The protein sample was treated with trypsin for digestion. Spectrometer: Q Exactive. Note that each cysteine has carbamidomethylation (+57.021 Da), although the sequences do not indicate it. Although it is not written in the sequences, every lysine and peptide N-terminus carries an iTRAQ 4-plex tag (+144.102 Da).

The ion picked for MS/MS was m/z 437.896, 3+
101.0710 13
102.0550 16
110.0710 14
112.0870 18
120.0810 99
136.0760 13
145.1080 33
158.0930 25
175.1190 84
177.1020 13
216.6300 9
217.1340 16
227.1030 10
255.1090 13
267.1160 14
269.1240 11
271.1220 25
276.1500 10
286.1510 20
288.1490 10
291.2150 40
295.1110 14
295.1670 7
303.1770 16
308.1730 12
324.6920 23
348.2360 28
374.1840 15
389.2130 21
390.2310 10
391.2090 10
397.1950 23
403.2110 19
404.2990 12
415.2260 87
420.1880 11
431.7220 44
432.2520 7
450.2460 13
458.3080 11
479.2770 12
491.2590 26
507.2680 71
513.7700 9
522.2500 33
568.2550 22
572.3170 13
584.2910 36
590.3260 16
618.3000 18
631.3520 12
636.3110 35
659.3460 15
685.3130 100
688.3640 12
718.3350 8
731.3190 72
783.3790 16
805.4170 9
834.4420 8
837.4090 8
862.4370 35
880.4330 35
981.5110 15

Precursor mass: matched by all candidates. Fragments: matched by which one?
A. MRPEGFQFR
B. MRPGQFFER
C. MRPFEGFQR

Answer C: MRPFEGFQR.

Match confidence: secure, 99%
Marked peaks: imm Q 101.0710 | imm E 102.0550 | imm R-17 112.0870 | imm F 120.0810 | whole tag 145.1080 | y1-17 158.0930 | y1 175.1190 | b2^2+ 216.6300 | b1 276.1500 | y2-17 286.1510 | y2 303.1770 | b5^2+ 403.2110 | b2-17 415.2260 | b6^2+ 431.7220 | b2 432.2520 | y3 450.2460 | y4 507.2680 | y5-18 618.3000 | y5 636.3110 | b4-17 659.3460 | y6 783.3790 | b5 805.4170 | a6 834.4420 | b6 862.4370 | y7 880.4330